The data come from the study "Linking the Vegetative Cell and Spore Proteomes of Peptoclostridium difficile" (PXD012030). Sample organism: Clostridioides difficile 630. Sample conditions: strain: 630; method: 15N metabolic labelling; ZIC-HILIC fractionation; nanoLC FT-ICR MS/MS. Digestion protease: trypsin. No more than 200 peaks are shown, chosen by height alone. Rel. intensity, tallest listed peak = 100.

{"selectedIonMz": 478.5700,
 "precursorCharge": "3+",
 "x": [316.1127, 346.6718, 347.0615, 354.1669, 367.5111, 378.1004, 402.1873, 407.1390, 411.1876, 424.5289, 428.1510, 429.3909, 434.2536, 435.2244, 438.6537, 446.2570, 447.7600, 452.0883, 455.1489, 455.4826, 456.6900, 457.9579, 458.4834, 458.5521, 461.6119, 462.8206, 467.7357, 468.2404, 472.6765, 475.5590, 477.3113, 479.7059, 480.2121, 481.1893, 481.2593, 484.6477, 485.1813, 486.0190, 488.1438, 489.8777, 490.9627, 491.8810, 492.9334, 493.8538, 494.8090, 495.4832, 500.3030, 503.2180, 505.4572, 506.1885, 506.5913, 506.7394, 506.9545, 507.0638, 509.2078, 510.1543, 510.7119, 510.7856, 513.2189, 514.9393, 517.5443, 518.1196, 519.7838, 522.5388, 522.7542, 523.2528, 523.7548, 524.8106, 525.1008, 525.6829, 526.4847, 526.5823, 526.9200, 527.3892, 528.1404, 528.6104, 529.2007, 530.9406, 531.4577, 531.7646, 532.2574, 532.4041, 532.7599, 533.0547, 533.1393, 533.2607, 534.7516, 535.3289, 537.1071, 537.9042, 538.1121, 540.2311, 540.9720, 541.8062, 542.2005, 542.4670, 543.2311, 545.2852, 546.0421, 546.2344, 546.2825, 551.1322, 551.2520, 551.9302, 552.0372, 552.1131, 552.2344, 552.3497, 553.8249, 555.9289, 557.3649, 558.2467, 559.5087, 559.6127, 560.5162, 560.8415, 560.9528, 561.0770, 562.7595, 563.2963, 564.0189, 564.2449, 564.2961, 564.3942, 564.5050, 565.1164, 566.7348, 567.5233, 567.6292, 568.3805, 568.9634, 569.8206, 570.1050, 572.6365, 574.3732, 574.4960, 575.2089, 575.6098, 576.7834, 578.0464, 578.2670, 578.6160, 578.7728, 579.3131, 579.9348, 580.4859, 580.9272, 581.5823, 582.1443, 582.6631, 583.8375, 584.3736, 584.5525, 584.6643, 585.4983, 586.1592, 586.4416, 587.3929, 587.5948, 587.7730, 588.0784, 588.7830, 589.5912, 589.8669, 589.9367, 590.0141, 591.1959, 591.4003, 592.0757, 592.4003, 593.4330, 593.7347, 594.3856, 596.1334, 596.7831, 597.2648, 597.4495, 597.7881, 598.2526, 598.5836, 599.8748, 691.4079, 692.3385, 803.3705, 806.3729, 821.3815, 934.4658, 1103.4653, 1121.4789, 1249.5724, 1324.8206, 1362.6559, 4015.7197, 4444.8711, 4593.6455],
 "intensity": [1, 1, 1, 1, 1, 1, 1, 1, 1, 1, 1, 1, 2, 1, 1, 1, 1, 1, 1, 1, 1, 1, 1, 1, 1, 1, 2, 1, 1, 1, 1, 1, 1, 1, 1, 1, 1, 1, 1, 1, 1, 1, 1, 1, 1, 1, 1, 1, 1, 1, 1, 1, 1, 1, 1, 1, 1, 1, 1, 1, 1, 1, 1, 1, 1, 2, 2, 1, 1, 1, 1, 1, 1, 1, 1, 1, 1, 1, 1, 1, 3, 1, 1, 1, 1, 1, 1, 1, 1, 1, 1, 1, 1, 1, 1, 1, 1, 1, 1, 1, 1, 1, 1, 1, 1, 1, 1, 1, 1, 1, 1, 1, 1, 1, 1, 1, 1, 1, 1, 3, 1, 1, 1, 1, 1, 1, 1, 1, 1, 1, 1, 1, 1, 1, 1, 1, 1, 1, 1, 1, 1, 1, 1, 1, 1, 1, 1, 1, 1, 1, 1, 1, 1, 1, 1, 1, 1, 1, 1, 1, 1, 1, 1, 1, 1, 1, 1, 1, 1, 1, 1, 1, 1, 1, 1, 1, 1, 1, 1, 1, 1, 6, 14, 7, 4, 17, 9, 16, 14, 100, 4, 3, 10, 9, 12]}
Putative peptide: AIGEELEEEMRK
Estimated probability: 99%
Other candidates: none
Formula: C59H100N16O23S
Theoretical neutral mass: 1432.6868 Da
Mass error: +1.0 ppm
Share of listed intensity explained: 55%
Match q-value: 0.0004
Taxon: Clostridioides difficile
Order not shown by the fragments: M10-K12
Ion assignments:
internal-GEE	316.11
y5^2	346.67
y6-18^2	402.19
y3	434.25
y7^2	467.74
y7^2 isotope	468.24
y8-18^2	523.25
y8-18^2 isotope	523.75
y8^2	532.26
y8^2 isotope	532.76
y8^2 2nd isotope	533.26
y4-18	545.29
internal-EEMR	546.23
y4	563.30
y4 isotope	564.30
y9-18^2	587.77
y9^2	596.78
y5	692.34
y6-18	803.37
y6	821.38
y7	934.47
y10	1249.57
y11	1362.66